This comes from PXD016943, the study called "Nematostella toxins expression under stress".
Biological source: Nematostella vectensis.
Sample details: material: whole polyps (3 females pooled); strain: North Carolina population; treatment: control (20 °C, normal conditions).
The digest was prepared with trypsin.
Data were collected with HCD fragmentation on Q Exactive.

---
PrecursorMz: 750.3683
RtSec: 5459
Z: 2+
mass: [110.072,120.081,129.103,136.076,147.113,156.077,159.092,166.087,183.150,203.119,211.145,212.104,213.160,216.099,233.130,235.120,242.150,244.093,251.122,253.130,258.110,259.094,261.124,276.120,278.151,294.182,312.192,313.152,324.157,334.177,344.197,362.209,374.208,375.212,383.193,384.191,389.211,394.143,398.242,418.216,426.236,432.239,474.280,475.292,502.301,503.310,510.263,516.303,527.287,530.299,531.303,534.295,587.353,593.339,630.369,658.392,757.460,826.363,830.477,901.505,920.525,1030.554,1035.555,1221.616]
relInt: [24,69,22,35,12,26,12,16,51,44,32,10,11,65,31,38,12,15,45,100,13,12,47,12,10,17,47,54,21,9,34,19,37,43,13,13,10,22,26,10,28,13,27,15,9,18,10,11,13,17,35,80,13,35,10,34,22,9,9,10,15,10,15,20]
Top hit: FMDADYVAAGAQIK 99%
PTMs: none
Formula: C67H102N16O21S
Monoisotopic mass: 1498.7126 Da
Explained intensity: 20%
Bonds covered: 8 of 13
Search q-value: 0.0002
Fragment annotation: 147.113: y1+, 587.353: y6+, 658.392: y7+, 757.460: y8+, 920.525: y9+, 1035.555: y10+, 1221.616: y12+, 394.143: b3+, 129.103: y1-H2O+, 251.122: a2+, 120.081: imm. F, 136.076: imm. Y